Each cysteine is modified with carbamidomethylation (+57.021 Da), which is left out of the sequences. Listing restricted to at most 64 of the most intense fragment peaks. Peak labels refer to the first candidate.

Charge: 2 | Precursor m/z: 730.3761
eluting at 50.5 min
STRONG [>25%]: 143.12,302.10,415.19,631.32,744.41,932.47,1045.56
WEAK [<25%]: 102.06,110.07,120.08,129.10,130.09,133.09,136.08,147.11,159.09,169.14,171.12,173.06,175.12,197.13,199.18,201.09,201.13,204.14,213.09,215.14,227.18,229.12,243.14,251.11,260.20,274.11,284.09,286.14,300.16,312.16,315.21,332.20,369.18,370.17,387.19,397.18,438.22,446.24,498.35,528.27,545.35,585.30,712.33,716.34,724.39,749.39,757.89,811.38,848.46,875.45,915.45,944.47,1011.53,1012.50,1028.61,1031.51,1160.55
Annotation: y1 +K (147.11), y2 +G (204.14), y4 +GA (332.20), y5 +N (446.24), y7 +GQ (631.32), y8 +I (744.41), y9 +M (875.45), y10 +G (932.47), y11 +L (1045.56), b2 +DG (173.06), b3 +E (302.10), b4 +I (415.19), b5 +L (528.27), b6 +G (585.30), b7 +M (716.34), y1-H2O (129.10), y1-NH3 (130.09), y10-NH3 (915.45), b3-H2O (284.09), b4-H2O (397.18), a3 (274.11), a4 (387.19), int. LG-CO (143.12), int. LG (171.12), int. IL-CO (199.18), int. EI-CO (215.14), int. IL (227.18), int. EI (243.14), imm. E (102.06)
Best hit: DGEILGMIGQNGAGK - 99%
PTMs: none
Molecular formula: C60H102N18O22S
Precursor mass error: +16.4 ppm
Explained intensity: 68%
Backbone bonds with an ion: 11 of 14
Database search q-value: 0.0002
Observed mass: 1458.738 Da
Order not shown by the fragments: D1-G2, G9-Q10, G12-A13
Likely co-fragmented peptide: EAVESGYWSLYR, 2+, precursor 730.36. Ions: y1 (175.12), b2 (201.09), b3 (300.16), y5 (724.39), y7 (944.47), y8 (1031.51), y9 (1160.55)

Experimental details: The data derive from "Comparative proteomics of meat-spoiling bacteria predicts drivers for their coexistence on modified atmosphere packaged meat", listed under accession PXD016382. Sample conditions: material: bacterial cells; medium: meat simulation medium; time: exponential growth phase. Cleaved with trypsin. Fragmentation by HCD; spectra measured on Q Exactive HF-X.